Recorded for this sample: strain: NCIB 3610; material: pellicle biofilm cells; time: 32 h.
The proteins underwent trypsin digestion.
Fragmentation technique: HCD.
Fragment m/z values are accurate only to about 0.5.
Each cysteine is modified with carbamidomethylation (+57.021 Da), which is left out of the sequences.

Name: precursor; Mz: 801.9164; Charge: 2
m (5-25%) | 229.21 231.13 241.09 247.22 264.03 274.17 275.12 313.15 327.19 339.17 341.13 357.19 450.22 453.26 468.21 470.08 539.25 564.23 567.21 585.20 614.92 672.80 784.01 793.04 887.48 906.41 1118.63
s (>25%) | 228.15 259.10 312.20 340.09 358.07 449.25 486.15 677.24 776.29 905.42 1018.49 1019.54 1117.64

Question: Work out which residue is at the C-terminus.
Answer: Arginine (R)

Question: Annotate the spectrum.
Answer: 312.20 y2 +HR, 449.25 y3 +H, 564.23 y4 +D, 677.24 y5 +I, 776.29 y6 +V, 905.42 y7 +E, 453.26 y7++, 1018.49 y8 +L, 1117.64 y9 +V, 672.80 y11++ +VQ, 259.10 b2 +EE, 358.07 b3 +V, 486.15 b4 +Q, 585.20 b5 +V, 887.48 y7-H2O, 241.09 b2-H2O, 340.09 b3-H2O, 468.21 b4-H2O, 567.21 b5-H2O, 231.13 a2, 793.04 p-H2O++, 450.22 y3 isotope, 906.41 y7 isotope, 1019.54 y8 isotope, 1118.63 y9 isotope

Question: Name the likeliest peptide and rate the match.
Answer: EEVQVLEVIDHHR
Posterior probability: 99%

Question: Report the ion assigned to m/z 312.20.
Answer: The peak at m/z 312.20 is assigned to y2, which represents the last 2 residues (HR), charge 1+.

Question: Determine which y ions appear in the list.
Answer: y2, y3, y4, y5, y6, y7, y8, y9 and y11.

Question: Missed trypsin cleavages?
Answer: Zero missed sites.